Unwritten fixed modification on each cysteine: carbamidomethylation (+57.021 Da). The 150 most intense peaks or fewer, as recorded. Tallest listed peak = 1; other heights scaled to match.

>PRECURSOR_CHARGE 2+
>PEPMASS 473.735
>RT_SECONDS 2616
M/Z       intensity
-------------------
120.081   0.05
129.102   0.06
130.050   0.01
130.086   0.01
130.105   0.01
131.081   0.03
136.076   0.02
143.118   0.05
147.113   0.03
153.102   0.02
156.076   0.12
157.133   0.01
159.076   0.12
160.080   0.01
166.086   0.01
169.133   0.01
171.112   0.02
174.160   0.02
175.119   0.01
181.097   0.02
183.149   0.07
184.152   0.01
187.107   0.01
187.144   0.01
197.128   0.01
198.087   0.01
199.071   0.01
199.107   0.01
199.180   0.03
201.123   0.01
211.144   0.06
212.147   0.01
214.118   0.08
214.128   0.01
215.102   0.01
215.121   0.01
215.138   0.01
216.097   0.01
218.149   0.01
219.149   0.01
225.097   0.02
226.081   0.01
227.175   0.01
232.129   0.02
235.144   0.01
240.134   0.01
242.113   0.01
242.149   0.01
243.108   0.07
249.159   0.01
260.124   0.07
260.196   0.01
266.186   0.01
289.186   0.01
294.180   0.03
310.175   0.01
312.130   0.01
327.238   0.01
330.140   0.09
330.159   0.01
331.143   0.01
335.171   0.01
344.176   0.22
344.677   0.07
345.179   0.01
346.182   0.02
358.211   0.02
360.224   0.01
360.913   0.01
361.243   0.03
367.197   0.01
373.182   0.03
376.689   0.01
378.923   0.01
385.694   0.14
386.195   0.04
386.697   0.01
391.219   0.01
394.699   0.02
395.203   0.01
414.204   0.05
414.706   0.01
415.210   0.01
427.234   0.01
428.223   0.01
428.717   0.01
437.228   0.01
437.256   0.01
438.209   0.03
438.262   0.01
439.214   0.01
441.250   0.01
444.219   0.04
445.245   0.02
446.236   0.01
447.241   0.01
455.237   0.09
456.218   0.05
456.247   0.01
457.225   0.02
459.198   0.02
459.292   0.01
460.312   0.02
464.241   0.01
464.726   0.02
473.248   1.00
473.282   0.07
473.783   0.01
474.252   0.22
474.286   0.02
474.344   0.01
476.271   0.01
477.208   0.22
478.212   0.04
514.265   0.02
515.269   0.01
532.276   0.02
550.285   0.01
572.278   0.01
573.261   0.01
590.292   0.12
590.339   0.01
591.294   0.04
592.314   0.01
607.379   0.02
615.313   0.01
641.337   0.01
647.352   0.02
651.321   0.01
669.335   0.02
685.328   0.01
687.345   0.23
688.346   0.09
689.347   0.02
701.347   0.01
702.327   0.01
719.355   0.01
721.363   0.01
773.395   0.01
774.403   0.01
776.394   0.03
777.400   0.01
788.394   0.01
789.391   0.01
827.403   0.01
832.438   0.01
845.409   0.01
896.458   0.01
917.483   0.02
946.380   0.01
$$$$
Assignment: TGTPLFSSH
Confidence: 99%
Mods: none
Formula: C42H63N11O14
Intensity explained: 47%
Bond coverage: 8 of 8
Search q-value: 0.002
Taxon: Candida albicans
Neutral mass: 945.455 Da
Annotated peaks: 120.081 -> imm F | 131.081 -> a2 | 156.076 -> y1 | 159.076 -> b2 | 160.080 -> b2 isotope | 171.112 -> int. TP-CO | 181.097 -> int. TP-H2O | 183.149 -> int. PL-CO | 184.152 -> int. PL-CO isotope | 199.107 -> int. TP | 211.144 -> int. PL | 212.147 -> int. PL isotope | 225.097 -> y2-H2O | 232.129 -> a3 | 242.113 -> b3-H2O | 243.108 -> y2 | 260.124 -> b3 | 312.130 -> y3-H2O | 330.140 -> y3 | 331.143 -> y3 isotope | 335.171 -> y6-H2O^2+ | 344.176 -> y6^2+ | 344.677 -> y6^2+ isotope | 345.179 -> y6^2+ 2nd isotope | 358.211 -> int. PLF | 385.694 -> y7-H2O^2+ | 386.195 -> y7-H2O^2+ isotope | 386.697 -> y7-H2O^2+ 2nd isotope | 394.699 -> y7^2+ | 395.203 -> y7^2+ isotope | 414.204 -> y8-H2O^2+ | 414.706 -> y8-H2O^2+ isotope | 415.210 -> y8-H2O^2+ 2nd isotope | 445.245 -> int. PLFS | 459.198 -> y4-H2O | 464.726 -> p-H2O^2+ | 477.208 -> y4 | 478.212 -> y4 isotope | 532.276 -> int. PLFSS | 572.278 -> y5-H2O | 590.292 -> y5 | 591.294 -> y5 isotope | 669.335 -> y6-H2O | 687.345 -> y6 | 688.346 -> y6 isotope | 689.347 -> y6 2nd isotope | 788.394 -> y7 | 789.391 -> y7 isotope | 827.403 -> y8-H2O | 845.409 -> y8

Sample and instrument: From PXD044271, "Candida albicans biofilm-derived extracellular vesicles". The specimen is from Candida albicans. Proteins were digested with trypsin. What were the spectra measured on? Q Exactive HF.